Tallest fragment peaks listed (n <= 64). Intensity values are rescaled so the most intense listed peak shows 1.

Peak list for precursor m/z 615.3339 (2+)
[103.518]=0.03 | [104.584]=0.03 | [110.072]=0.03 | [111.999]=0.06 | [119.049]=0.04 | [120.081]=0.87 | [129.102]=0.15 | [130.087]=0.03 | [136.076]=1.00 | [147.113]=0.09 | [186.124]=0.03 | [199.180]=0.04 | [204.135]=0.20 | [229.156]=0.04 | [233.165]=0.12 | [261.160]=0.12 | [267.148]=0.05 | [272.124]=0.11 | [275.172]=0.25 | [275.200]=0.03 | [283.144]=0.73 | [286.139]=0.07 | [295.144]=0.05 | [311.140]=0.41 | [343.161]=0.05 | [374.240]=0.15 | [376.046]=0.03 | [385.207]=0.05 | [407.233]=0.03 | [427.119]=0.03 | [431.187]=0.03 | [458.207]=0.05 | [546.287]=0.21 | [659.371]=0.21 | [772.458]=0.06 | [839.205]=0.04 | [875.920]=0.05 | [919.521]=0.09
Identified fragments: y1 +K = 147.113 | y2 +G = 204.135 | y3 +A = 275.172 | y4 +V = 374.240 | y6 +GD = 546.287 | y7 +I = 659.371 | y8 +L = 772.458 | y9 +F = 919.521 | b2 +YF = 311.140 | b3 +F = 458.207 | y1-H2O = 129.102 | y1-NH3 = 130.087 | y2-H2O = 186.124 | a2 = 283.144 | internal FL-CO = 233.165 | internal FL = 261.160 | internal FF-CO = 267.148 | internal GDV = 272.124 | internal IGD = 286.139 | internal FF = 295.144 | internal GDVA = 343.161 | internal IGDV = 385.207 | imm(F) = 120.081 | imm(Y) = 136.076
Possible sequences:
1) YFFLIGDVAGK | near certain, 99%
Chemical formula: C61H88N12O15 | Precursor mass error: +3.3 ppm | Bond coverage: 8 of 10 | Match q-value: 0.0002 | Protein match: Sigma factor regulatory protein (TPE_0741, S5ZKZ1) | Position in protein: 519-529

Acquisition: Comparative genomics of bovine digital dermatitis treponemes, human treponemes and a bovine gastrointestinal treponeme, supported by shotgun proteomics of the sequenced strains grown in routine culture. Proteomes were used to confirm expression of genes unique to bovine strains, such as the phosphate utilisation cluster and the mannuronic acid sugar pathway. Peptides were produced with trypsin as the protease. Spectra from Q Exactive.